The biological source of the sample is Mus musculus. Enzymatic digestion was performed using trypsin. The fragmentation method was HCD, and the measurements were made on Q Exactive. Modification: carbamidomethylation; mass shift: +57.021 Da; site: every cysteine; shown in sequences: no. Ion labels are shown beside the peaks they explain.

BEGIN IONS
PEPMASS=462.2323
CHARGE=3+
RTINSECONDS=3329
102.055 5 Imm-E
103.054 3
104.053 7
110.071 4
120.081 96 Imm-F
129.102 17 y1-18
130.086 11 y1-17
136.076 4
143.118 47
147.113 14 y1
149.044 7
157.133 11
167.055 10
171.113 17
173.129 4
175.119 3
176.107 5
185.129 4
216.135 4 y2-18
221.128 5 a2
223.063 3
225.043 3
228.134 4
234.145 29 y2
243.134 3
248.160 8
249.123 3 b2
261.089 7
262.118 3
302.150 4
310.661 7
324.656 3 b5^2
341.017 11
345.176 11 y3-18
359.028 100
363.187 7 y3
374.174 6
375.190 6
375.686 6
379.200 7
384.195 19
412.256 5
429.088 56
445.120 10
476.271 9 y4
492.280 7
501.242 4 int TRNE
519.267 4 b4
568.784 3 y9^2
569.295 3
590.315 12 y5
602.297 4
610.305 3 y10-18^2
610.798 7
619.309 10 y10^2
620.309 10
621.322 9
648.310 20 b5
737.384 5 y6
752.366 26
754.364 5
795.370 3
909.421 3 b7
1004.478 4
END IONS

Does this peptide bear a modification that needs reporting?
None to report.

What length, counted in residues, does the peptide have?
A total of 11 residues.

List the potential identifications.
FTRNEFNLESK (high)

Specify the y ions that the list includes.
y1, y2, y3, y4, y5, y6, y9 and y10.

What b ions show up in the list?
b2, b4, b5 and b7.

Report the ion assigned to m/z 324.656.
For m/z 324.656, the assignment is b5^2: the first 5 residues (FTRNE), charge 2+.

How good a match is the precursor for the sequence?
m/z (calc) = 462.2334; error = -2.3 ppm.